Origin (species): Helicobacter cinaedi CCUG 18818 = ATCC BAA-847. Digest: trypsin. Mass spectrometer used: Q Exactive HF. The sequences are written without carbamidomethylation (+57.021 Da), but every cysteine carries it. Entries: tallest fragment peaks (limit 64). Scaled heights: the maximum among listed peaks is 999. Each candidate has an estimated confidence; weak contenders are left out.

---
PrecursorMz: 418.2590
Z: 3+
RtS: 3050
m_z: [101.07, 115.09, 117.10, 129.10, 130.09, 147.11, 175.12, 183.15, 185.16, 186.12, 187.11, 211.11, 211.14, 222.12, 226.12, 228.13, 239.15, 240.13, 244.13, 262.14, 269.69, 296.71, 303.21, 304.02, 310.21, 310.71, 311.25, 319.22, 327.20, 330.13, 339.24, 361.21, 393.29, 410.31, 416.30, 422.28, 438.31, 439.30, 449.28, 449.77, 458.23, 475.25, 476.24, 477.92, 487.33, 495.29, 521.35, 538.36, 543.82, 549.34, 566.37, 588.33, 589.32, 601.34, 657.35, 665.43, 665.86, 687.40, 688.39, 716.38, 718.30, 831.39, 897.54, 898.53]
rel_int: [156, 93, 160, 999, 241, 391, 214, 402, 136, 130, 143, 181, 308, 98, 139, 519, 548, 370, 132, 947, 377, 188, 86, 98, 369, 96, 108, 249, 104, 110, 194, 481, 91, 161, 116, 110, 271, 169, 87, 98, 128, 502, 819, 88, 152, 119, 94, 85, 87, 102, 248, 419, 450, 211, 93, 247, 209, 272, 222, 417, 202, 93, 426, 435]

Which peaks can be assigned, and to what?
101.07 = Imm-Q; 129.10 = y1-H2O; 130.09 = y1-NH3; 147.11 = y1; 211.11 = b2-NH3; 228.13 = b2; 244.13 = y2-H2O; 262.14 = y2; 310.21 = int(PIV); 327.20 = int(VIN); 339.24 = int(KPI); 361.21 = y3; 438.31 = int(KPIV); 449.28 = y8^2; 458.23 = y4-NH3; 475.25 = y4; 549.34 = b5-NH3; 566.37 = b5; 588.33 = y5; 665.43 = b6; 687.40 = y6; 897.54 = y8

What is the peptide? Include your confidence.
VQKPIVINVDK (confident)

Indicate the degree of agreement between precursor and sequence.
Calculation gives m/z 418.2590, hence an error of +0.1 ppm.